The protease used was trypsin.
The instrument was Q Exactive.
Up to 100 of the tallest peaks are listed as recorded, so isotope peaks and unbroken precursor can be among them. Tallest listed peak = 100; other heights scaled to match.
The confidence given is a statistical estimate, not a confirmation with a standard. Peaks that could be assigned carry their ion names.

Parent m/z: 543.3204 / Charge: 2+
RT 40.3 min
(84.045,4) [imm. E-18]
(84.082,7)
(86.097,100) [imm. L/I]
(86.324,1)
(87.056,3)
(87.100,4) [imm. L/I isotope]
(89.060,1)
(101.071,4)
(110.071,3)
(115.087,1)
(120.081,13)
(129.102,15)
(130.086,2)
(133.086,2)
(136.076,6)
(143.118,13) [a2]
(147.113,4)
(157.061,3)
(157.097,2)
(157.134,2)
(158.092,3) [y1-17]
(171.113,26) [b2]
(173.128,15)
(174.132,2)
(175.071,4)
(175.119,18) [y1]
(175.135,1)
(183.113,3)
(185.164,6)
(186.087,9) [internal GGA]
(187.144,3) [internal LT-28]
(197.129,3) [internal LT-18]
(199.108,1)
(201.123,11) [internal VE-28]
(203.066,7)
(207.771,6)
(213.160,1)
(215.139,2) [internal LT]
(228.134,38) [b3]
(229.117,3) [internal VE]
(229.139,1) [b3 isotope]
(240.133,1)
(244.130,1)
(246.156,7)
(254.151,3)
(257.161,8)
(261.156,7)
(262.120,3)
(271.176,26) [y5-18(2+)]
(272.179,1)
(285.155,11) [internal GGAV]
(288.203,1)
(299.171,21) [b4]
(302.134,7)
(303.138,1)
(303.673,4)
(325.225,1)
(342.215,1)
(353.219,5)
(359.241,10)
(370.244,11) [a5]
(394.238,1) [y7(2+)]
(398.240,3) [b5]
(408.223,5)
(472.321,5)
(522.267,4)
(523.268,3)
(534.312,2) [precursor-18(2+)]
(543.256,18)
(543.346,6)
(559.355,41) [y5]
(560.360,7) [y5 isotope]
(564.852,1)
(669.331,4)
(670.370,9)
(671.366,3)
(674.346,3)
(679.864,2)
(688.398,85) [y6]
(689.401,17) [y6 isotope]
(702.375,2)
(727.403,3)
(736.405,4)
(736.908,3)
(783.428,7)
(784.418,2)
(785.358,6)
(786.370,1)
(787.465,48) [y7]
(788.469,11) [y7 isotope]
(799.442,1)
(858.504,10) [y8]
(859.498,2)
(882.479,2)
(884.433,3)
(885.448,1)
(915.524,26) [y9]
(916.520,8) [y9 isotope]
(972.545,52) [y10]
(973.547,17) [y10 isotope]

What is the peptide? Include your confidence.
LGGAVEGILTR
Est. probability: 98%

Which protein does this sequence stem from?
Glycolate oxidase iron-sulfur subunit (C5615_10610, A0A2S8IXM1, Burkholderia cepacia), residues 316 to 326.

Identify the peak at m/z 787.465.
Ion y7 is the peak at m/z 787.465: the last 7 residues (VEGILTR), charge 1+.

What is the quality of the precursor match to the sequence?
The deviation from the calculated m/z of 543.3193 is +2.0 ppm.